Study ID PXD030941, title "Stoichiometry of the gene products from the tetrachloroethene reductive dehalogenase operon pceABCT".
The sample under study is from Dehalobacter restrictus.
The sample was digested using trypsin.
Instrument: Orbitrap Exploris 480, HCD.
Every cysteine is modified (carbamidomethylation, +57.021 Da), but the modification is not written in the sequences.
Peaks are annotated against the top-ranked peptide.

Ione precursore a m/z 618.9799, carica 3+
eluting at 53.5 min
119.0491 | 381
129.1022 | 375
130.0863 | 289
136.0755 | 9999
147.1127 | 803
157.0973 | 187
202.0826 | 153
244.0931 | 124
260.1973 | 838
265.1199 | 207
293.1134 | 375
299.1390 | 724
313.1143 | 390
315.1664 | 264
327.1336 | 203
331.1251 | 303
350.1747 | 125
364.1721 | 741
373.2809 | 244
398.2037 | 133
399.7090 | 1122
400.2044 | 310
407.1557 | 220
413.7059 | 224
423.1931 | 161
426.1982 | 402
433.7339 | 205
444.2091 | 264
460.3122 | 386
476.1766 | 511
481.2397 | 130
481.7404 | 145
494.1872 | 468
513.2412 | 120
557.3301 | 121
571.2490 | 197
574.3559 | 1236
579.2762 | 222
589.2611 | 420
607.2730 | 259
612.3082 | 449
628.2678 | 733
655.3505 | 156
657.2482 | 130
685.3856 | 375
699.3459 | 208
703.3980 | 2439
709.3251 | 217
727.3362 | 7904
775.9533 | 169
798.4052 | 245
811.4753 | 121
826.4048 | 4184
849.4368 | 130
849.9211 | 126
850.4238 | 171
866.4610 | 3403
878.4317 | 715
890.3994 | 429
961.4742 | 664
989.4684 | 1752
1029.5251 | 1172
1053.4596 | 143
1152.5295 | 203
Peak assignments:
147.11 y1 +K
260.20 y2 +I
373.28 y3 +I
460.31 y4 +S
574.36 y5 +N
703.40 y6 +E
866.46 y7 +Y
433.73 y7²⁺
1029.53 y8 +Y
849.92 y14²⁺
878.43 y15²⁺ +G
157.10 b2 +VG
612.31 b6
727.34 b7 +D
364.17 b7²⁺
826.40 b8 +V
413.71 b8²⁺
989.47 b9 +Y
1152.53 b10 +Y
130.09 y1-NH3
557.33 y5-NH3
685.39 y6-H2O
849.44 y7-NH3
709.33 b7-H2O
129.10 a2
699.35 a7
798.41 a8
961.47 a9
202.08 int(NS)
244.09 int(EN)
265.12 int(YE-CO)
293.11 int(YE)
299.14 int(YY-CO)
313.11 int(ENS-H2O)
315.17 int(NSI)
327.13 int(YY)
331.13 int(ENS)
407.16 int(YEN)
444.21 int(ENSI)
494.19 int(YENS)
136.08 immonium Y
850.42 y14²⁺ iso1
Proposed peptides: {"VGSRPDDVYYENSIIK": "very strong, 99%"}
Modified residues: none | Formula: C82H127N21O28 | Mass error: +1.0 ppm | Matched intensity: 87% | Cleavages seen: 12 of 15 | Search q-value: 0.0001 | Protein's organism: Dehalobacter restrictus | Stretches of unproven order: S3-D6